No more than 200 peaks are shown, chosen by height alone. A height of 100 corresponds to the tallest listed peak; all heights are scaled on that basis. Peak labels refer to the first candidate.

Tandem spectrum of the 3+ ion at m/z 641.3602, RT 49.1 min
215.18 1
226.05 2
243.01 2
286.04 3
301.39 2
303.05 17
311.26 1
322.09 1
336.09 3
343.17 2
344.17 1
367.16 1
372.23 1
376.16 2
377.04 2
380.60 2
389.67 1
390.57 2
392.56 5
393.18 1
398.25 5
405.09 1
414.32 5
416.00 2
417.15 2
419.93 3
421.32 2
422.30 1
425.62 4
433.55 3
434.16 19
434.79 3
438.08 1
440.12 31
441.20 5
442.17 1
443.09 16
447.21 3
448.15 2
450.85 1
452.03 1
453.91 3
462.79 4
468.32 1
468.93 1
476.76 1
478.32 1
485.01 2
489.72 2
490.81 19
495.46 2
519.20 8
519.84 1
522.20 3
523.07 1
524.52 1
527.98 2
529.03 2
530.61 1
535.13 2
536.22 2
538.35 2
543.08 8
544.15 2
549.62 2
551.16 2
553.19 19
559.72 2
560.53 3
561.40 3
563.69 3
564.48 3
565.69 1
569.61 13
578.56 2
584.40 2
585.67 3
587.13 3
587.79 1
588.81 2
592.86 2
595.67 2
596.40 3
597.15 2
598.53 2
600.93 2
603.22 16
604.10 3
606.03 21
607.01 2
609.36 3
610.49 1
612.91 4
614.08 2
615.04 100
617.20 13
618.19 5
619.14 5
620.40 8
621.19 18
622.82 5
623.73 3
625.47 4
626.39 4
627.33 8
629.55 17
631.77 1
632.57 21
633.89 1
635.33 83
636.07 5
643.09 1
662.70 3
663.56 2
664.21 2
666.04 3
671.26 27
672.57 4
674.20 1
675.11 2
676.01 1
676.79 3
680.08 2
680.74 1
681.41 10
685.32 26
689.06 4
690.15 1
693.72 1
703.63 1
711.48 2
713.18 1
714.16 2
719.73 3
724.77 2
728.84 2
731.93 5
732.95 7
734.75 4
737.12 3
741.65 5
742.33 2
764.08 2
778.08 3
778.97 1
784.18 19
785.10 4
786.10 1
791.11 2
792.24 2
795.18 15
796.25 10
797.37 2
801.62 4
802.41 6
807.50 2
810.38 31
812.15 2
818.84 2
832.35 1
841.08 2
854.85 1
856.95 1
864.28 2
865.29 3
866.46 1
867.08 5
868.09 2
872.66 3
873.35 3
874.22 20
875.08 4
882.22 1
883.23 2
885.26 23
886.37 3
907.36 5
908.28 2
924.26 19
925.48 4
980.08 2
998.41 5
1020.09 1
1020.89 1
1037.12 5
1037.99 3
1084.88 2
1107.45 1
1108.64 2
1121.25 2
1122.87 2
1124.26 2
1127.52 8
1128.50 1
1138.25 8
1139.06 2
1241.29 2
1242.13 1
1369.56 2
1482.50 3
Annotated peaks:
  303.05 y2 +QR
  440.12 y3 +H
  553.19 y4 +I
  795.18 y6 +NQ
  924.26 y7 +E
  462.79 y7++
  519.20 y8++ +L
  1138.25 y9 +T
  569.61 y9++
  626.39 y10++ +I
  543.08 b3 +(+229.16)-LAE
  671.26 b4 +Q
  784.18 b5 +I
  885.26 b6 +T
  443.09 b6++
  998.41 b7 +L
  1127.52 b8 +E
  621.19 b9++ +N
  1369.56 b10 +Q
  685.32 b10++
  810.38 b12++ +IH
  874.22 b13++ +Q
  617.20 y10-H2O++
  490.81 b7-H2O++
  681.41 y5 or y11-H2O++
  635.33 precursor-H2O+++
  441.20 y3 isotope
  544.15 b3 isotope
  785.10 b5 isotope
  796.25 y6 isotope
  886.37 b6 isotope
  1128.50 b8 isotope
  1139.06 y9 isotope
Peptide call: (+229.16)-LAEQITLENQIHQR - 99%
Calculated monoisotopic mass: 1921.0584 Da
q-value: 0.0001
Protein's organism: Mus musculus
Neutral mass: 1921.059 Da

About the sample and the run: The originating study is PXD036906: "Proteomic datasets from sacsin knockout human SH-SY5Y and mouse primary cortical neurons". Sample origin: Mus musculus. The proteins underwent trypsin digestion. Fragmentation type: CID. MS2 resolution: low (0.5 m/z tolerance).